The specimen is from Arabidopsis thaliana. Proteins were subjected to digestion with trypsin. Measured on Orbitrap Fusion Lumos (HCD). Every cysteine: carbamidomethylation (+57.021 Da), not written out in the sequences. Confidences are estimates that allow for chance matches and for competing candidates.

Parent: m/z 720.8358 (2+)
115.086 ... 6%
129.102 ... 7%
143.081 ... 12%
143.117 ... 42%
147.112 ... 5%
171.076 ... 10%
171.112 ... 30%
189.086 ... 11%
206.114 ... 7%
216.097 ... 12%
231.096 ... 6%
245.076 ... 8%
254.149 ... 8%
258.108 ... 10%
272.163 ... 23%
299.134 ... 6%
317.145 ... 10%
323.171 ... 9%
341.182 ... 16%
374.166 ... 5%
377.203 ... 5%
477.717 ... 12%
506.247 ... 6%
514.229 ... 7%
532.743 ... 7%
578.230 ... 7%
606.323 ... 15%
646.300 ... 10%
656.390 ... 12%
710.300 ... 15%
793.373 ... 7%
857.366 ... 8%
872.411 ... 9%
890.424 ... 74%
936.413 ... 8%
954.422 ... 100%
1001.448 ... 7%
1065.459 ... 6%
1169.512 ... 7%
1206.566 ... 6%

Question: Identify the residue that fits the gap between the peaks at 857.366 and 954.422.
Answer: Gap 97.056: proline (P), residue mass 97.053.

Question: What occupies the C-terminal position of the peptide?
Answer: Lysine, K.

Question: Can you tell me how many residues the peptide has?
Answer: Peptide length = 13 residues.

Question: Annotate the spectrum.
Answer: 147.112 is y1, 377.203 is y3, 506.247 is y4, 710.300 is y6, 857.366 is y7, 954.422 is y8, 477.717 is y8 2+, 1169.512 is y10, 171.112 is b2, 272.163 is b3, 129.102 is y1-H2O, 646.300 is y6-CH4SO, 793.373 is y7-CH4SO, 890.424 is y8-CH4SO, 936.413 is y8-H2O, 1065.459 is y9-NH3, 532.743 is y9-H2O 2+, 1206.566 is y11-CH4SO, 254.149 is b3-H2O, 341.182 is b4-H2O, 143.117 is a2, 171.076 is int. TS-H2O, 189.086 is int. TS, 216.097 is int. SQ, 231.096 is int. ET, 299.134 is int. TSQ-H2O, 317.145 is int. TSQ, 578.230 is int. PFGM[+15.9949]E

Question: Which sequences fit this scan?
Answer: GITSQPFGM[+15.9949]ETEK
Conf.: near certain

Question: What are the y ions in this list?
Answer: y1, y3, y4, y6, y7, y8 and y10.

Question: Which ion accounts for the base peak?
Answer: Peak at m/z 954.422, assigned y8: the last 8 residues (PFGMETEK), charge 1+.